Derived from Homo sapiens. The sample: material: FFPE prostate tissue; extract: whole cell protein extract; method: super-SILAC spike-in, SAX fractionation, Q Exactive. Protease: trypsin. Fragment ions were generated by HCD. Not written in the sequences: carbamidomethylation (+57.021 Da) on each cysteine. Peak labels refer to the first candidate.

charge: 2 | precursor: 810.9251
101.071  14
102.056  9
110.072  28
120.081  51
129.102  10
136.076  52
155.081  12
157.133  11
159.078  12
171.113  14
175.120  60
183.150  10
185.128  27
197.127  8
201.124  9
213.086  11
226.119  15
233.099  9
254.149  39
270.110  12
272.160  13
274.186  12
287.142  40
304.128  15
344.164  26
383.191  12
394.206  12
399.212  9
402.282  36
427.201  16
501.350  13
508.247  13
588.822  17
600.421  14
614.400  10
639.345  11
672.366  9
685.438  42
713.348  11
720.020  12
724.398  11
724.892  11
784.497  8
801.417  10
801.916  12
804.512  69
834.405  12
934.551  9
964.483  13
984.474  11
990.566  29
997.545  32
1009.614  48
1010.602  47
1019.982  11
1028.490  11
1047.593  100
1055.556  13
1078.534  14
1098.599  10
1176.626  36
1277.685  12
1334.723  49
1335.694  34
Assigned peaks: 1047.593 = y10+, 804.512 = y7+, 175.120 = y1+, 120.081 = imm(F), 287.142 = b2+, 254.149 = int(LGT-H2O), 402.282 = y3+, 1176.626 = y11+, 990.566 = y9+, 344.164 = b3+, 588.822 = y11++, 427.201 = b4-H2O+, 600.421 = y5+, 171.113 = int(LG), 501.350 = y4+, 272.160 = int(LGT), 1277.685 = y12+, 801.916 = precursor-H2O++, 274.186 = y2+, 159.078 = int(GT), 724.398 = y14++, 639.345 = y12++, 102.056 = imm(E)
Candidate peptides:
- [Acetyl]-MLGTEGGEGFVVKVR	0.99
PTMs: acetylation on the N-terminus; Molecular formula: C71H117N19O22S; Calculated monoisotopic mass: 1619.8341 Da; Error: +0.9 ppm; Matched intensity: 48%; Observed mass: 1619.836 Da; Order taken from the database: G7-E8, G9-F10